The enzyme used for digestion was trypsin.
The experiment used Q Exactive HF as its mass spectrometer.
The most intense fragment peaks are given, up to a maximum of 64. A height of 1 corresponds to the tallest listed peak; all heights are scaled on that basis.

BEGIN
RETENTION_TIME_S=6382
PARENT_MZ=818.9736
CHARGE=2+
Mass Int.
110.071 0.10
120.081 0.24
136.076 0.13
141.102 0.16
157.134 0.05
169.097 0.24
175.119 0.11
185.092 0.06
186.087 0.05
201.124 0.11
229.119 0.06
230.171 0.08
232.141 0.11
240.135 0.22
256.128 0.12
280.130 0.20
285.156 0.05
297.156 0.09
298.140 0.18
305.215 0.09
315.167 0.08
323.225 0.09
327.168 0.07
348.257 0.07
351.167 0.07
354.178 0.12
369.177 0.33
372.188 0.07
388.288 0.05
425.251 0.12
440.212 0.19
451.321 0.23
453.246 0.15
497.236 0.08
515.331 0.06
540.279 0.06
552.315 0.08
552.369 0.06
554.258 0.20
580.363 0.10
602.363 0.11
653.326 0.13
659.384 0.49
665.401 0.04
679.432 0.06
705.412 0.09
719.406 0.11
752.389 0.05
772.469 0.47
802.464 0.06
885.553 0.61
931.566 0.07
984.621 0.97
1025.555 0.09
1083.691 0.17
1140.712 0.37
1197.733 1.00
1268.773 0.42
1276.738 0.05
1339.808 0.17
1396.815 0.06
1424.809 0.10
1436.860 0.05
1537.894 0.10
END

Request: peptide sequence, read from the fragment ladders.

At charge 2+, a precursor m/z of 818.9736 gives a neutral mass of 1635.933 Da.

y ions: C-terminus first, starting mass water plus a proton (19.018):
y1 175.119: +156.101 = R
y2 232.141: +57.022 = G
y 515.331: +283.190 = unidentified residues
y 602.363: +87.032 = S
y 659.384: +57.021 = G
y 772.469: +113.085 = L/I
y 885.553: +113.084 = L/I
y 984.621: +99.068 = V
y 1083.691: +99.070 = V
y 1140.712: +57.021 = G
y 1197.733: +57.021 = G
y 1268.773: +71.040 = A
y 1339.808: +71.035 = A
y 1436.860: +97.052 = P
What is left from the last y ion to MH+: 200.08 = a mass that would fit A + E

b ions, from the N-terminus, starting at a proton (1.007):
b 298.140: +297.133 = unidentified residues
b 369.177: +71.037 = A
b 440.212: +71.035 = A
b 497.236: +57.024 = G
b 554.258: +57.022 = G
b 653.326: +99.068 = V
b 752.389: +99.063 = V

These steps get as far as (200.08 Da)PAAGGVVLLGS(283.190 Da)GR, leaving the gaps open. Each L may be isoleucine.

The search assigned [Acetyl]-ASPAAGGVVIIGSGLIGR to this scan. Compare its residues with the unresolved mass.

Gap 200.08 -> [Acetyl]-AS (200.080)
Gap 283.190 -> GLI (283.190)
The peptide's calculated mass is 1635.931 Da.

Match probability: 0.99
Annotated peaks: y13 1197.733, y10 984.621, y9 885.553, y7 659.384, y8 772.469, y14 1268.773, y12 1140.712, b4 369.177, internal PA 169.097, internal PAA 240.135, b3-H2O 280.130, b7 554.258, b5 440.212, b3 298.140, y11 1083.691, y15 1339.808, internal PA-CO 141.102, internal PAAGGV 453.246, b8 653.326, internal SPA 256.128, internal PAAGG 354.178, y6 602.363, y1 175.119, y2 232.141, internal PAAG 297.156, internal IGSG 315.167, b6 497.236, internal SPAA 327.168, b4-H2O 351.167, y5 515.331, internal SP 185.092, internal AGGV 285.156, internal AGG 186.087, y16 1436.860, b9 752.389